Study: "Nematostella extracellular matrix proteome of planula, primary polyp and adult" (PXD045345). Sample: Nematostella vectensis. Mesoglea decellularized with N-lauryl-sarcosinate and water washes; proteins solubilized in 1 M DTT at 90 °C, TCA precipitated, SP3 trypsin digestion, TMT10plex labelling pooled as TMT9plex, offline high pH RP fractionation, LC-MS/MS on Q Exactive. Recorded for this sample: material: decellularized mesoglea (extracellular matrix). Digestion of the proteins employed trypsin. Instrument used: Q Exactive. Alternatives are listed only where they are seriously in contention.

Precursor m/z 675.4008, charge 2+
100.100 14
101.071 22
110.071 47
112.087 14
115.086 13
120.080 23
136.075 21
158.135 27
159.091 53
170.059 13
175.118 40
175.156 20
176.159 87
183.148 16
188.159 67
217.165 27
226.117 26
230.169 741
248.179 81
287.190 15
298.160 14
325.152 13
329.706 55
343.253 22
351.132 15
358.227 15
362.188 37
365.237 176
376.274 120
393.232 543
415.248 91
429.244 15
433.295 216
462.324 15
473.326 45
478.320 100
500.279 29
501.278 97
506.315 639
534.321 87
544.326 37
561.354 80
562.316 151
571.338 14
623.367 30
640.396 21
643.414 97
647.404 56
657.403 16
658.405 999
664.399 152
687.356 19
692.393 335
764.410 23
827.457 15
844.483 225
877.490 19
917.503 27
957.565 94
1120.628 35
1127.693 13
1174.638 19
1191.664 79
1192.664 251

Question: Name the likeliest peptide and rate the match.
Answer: {"[TMT6plex]-YLWPQGK[TMT6plex]": "very strong"}

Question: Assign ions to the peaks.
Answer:
mz,ion
376.274,y1 +K[TMT6plex]
433.295,y2 +G
561.354,y3 +Q
658.405,y4 +P
329.706,y4^2
844.483,y5 +W
957.565,y6 +L
393.232,b1 +[TMT6plex]-Y
506.315,b2 +L
692.393,b3 +W
917.503,b5 +PQ
544.326,y3-NH3
640.396,y4-H2O
827.457,y5-NH3
365.237,a1
478.320,a2
664.399,a3
226.117,internal-PQ
101.071,imm(Q)
136.075,imm(Y)
159.091,imm(W)
230.169,whole tag

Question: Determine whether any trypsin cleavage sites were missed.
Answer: Zero.

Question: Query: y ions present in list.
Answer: y1, y2, y3, y4, y5 and y6.